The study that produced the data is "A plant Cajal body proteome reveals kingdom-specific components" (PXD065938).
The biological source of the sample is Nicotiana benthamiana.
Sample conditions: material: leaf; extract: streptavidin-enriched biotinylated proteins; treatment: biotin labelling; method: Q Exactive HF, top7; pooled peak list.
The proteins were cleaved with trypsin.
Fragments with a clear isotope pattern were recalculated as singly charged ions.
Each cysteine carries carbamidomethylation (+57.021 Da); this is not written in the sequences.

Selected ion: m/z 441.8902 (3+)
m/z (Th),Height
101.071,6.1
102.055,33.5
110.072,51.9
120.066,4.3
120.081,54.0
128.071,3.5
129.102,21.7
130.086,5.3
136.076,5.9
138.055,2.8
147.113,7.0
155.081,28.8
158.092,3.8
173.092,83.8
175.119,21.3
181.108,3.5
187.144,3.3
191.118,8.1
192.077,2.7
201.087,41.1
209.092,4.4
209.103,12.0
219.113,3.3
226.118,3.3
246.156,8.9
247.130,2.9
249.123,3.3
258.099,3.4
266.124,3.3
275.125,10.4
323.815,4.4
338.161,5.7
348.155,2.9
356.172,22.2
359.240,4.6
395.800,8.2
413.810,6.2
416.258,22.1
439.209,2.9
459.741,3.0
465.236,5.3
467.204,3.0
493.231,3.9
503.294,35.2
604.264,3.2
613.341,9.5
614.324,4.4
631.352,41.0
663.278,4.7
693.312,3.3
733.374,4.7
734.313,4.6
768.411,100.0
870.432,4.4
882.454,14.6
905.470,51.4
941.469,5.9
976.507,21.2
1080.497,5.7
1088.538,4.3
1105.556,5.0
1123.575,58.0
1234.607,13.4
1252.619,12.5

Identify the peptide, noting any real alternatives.
AEFAHHQSGIAR [99%]

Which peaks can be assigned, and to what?
101.071: immonium Q, 102.055: immonium E, 110.072: immonium H, 120.081: immonium F, 158.092: y1-NH3, 173.092: a2, 175.119: y1, 181.108: internal AH-CO, 191.118: internal FA-CO, 201.087: b2, 209.103: internal AH, 219.113: internal FA, 246.156: y2, 247.130: internal HH-CO, 266.124: internal HQ, 275.125: internal HH, 348.155: b3, 356.172: internal FAH, 359.240: y3, 416.258: y4, 493.231: internal FAHH, 503.294: y5, 613.341: y6-H2O, 614.324: y6-NH3, 631.352: y6, 693.312: b6, 768.411: y7, 905.470: y8, 976.507: y9, 1105.556: y10-H2O, 1123.575: y10, 1234.607: y11-H2O, 1252.619: y11

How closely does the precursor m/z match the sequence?
The m/z calculates to 441.8899, so the error is +0.6 ppm.